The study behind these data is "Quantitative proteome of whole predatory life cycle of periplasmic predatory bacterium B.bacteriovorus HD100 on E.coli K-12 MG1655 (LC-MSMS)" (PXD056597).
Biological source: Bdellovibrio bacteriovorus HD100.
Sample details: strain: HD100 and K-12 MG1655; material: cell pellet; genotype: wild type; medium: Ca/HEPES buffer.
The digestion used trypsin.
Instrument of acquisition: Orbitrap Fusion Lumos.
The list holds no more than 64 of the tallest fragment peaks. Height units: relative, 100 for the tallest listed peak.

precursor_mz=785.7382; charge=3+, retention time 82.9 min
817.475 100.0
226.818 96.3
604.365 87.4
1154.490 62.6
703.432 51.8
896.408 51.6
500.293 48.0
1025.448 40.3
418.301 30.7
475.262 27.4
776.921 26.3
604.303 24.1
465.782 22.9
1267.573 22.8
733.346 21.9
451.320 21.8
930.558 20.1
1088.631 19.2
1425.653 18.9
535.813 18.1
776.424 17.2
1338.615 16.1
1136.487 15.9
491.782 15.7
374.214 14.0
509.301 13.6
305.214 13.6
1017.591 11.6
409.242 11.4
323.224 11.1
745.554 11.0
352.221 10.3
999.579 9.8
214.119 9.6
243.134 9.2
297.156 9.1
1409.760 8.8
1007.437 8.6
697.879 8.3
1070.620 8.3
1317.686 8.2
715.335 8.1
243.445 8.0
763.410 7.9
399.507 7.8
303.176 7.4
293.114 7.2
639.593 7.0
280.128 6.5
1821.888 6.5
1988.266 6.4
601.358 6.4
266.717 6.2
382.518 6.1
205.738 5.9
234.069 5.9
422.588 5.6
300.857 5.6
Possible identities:
1. (tmtpro)-IGEVNLSAIEEYEETAQR, firm, 99%
Theoretical neutral mass: 2354.1926 Da; Mass error: +0.1 ppm; Backbone bonds with an ion: 15 of 17; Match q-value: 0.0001; Protein's organism: Bdellovibrio bacteriovorus; Precursor neutral mass: 2354.193 Da; Residues the ladder does not order: G2-E3, Q17-R18
Peak assignments: 214.119 [int(VN)] | 243.134 [int(IE)] | 293.114 [int(EY)] | 303.176 [y2] | 305.214 [tag ion] | 374.214 [y3] | 418.301 [b1] | 475.262 [y4] | 604.303 [y5] | 604.365 [b3] | 703.432 [b4] | 715.335 [y6-H2O] | 733.346 [y6] | 817.475 [b5] | 896.408 [y7] | 930.558 [b6] | 999.579 [b7-H2O] | 1007.437 [y8-H2O] | 1017.591 [b7] | 1025.448 [y8] | 1070.620 [b8-H2O] | 1088.631 [b8] | 1136.487 [y9-H2O] | 1154.490 [y9] | 1267.573 [y10] | 1338.615 [y11] | 1425.653 [y12]